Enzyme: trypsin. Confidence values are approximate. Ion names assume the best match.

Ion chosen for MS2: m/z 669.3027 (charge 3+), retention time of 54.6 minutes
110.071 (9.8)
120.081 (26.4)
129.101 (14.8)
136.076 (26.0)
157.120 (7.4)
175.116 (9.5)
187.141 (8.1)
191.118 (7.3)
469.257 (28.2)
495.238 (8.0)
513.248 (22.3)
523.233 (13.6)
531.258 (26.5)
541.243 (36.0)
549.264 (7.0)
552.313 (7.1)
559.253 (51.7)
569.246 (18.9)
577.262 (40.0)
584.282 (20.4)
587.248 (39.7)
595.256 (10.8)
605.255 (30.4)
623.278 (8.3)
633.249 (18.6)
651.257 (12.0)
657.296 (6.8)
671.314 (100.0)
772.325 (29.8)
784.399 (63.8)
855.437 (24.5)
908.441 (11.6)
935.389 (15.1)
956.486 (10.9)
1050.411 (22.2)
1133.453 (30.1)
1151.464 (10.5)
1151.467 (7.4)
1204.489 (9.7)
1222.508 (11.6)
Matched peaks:
y1 +R: 175.12
y3 +FF: 469.26
y4 +D: 584.28
y5 +S: 671.31
y6 +I: 784.40
y7 +A: 855.44
y8 +T: 956.49
b6: 657.30
b7 +D: 772.33
b8 +Y: 935.39
b9 +D: 1050.41
b10 +T: 1151.46
b11 +A: 1222.51
b10-H2O: 1133.45
b11-H2O: 1204.49
a2: 191.12
immonium H: 110.07
immonium F: 120.08
immonium Y: 136.08
Sequence: AFEHTADYDTAISDFFR
Estimated confidence: secure, 99%
Mods: none | Monoisotopic mass: 2004.8854 Da | Mass error: +0.4 ppm | Matched intensity: 54% | Cleavages seen: 10 of 16 | Observed mass: 2004.886 Da